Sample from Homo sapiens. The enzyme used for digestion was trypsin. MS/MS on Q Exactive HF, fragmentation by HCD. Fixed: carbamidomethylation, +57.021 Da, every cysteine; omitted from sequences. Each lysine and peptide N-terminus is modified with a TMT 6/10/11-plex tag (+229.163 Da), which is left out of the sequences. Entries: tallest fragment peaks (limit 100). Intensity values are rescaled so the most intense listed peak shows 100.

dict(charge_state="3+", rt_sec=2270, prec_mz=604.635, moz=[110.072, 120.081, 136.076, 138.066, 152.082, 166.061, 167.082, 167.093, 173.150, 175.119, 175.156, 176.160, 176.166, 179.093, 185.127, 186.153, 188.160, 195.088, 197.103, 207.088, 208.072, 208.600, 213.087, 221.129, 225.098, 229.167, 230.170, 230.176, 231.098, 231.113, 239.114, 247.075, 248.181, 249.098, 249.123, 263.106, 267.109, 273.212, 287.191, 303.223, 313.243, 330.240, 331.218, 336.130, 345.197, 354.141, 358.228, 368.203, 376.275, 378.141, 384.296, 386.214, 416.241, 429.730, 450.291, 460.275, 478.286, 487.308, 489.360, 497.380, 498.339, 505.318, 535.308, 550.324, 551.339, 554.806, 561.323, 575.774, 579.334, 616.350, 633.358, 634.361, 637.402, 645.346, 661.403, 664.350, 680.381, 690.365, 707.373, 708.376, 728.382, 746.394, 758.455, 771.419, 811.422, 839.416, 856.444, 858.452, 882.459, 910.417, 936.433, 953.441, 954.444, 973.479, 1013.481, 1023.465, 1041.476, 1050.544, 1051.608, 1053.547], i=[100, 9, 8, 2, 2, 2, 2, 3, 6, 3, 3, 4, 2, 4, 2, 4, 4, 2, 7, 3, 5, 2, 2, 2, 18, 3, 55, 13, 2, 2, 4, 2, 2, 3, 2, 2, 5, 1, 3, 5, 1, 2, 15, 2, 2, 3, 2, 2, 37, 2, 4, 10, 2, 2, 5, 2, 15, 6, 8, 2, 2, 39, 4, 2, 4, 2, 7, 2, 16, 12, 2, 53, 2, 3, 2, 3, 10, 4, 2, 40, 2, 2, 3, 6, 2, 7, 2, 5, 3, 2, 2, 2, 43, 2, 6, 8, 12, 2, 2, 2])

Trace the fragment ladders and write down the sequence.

The uncharged mass of the precursor at m/z 604.635 (3+) is 1810.883 Da.

The y series is read from the C-terminus and starts from water plus a proton (19.018):
y1 376.275: +357.257 = K(+229.16)
y2 505.318: +129.043 = E
y3 634.361: +129.043 = E
y4 771.419: +137.058 = H
y5 858.452: +87.033 = S
y6 973.479: +115.027 = D
Gap from the last y ion to MH+: 838.41 = a gap that this step does not resolve

The b ions, taken from the N-terminus, build up from a proton (1.007):
b1 331.218: +330.211 = T with the terminal +229.16
b2 478.286: +147.068 = F
b3 579.334: +101.048 = T
b4 708.376: +129.042 = E
b5 839.416: +131.040 = M
b6 954.444: +115.028 = D
b7 1041.476: +87.032 = S

The matched peptide reads TFTEMDSHEEK and has a calculated mass of 1810.881 Da.

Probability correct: 0.99
Assigned peaks: {"376.275": "y1", "505.318": "y2", "634.361": "y3", "771.419": "y4", "386.214": "y4++", "858.452": "y5", "429.730": "y5++", "973.479": "y6", "331.218": "b1", "478.286": "b2", "579.334": "b3", "708.376": "b4", "839.416": "b5", "954.444": "b6", "1041.476": "b7", "487.308": "y2-H2O", "616.350": "y3-H2O", "460.275": "b2-H2O", "561.323": "b3-H2O", "690.365": "b4-H2O", "936.433": "b6-H2O", "1023.465": "b7-H2O", "303.223": "a1", "450.291": "a2", "551.339": "a3", "680.381": "a4", "811.422": "a5", "1013.481": "a7", "197.103": "int(SH-CO)", "207.088": "int(SH-H2O)", "213.087": "int(TE-H2O)", "221.129": "int(FT-CO)", "225.098": "int(SH)", "231.098": "int(TE)", "231.113": "int(FT-H2O)", "239.114": "int(HE-CO)", "247.075": "int(MD)", "249.098": "int(HE-H2O)", "249.123": "int(FT)", "267.109": "int(HE)", "336.130": "int(SHE-H2O)", "354.141": "int(SHE)", "110.072": "H immonium", "120.081": "F immonium", "230.170": "tag ion"}